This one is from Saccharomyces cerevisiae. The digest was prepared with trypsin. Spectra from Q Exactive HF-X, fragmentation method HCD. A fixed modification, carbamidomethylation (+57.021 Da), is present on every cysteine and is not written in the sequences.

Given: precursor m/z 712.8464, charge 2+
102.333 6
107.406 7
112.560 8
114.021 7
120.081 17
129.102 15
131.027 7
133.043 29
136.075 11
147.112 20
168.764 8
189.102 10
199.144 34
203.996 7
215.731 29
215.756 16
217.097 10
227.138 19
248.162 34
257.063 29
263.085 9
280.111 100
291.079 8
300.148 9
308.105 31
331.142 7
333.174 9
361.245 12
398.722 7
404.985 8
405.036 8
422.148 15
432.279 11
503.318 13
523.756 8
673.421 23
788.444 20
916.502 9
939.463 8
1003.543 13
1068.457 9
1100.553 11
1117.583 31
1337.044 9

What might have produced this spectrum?
CFNSQDGLAAITK
Confidence: 99%

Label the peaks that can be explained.
y1 = 147.112, y2 = 248.162, y3 = 361.245, y4 = 432.279, y5 = 503.318, y7 = 673.421, y8 = 788.444, y9 = 916.502, y10 = 1003.543, y11 = 1117.583, b2 = 308.105, b3 = 422.148, y1-H2O = 129.102, y11-NH3 = 1100.553, a1 = 133.043, a2 = 280.111, Imm-F = 120.081